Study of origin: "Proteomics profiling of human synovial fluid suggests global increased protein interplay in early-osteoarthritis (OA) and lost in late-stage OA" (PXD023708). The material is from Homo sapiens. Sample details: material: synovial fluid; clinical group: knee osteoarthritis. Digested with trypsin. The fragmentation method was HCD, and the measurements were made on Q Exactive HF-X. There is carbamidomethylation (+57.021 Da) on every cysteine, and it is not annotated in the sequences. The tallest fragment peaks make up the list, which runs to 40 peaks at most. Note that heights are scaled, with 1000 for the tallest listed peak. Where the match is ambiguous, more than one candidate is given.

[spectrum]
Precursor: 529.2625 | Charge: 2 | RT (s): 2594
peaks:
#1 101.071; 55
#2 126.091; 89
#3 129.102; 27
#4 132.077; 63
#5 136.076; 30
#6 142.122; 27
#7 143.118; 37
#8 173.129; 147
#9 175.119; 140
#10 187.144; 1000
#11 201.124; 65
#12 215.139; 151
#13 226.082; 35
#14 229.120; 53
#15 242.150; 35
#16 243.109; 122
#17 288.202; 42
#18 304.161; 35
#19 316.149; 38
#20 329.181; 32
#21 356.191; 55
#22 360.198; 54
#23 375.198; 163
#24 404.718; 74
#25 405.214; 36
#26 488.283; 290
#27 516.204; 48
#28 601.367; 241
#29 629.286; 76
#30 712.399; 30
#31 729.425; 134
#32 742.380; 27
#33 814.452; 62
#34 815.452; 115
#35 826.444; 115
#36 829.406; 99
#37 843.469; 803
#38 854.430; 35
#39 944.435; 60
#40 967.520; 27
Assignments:
mz,ion
175.12,y1+
516.20,y4+
629.29,y5+
742.38,y6+
829.41,y7+
944.44,y8+
229.12,b2+
316.15,b3+
201.12,a2+
Possible identities:
1) IDSLLEN(-17.03)DR (40%)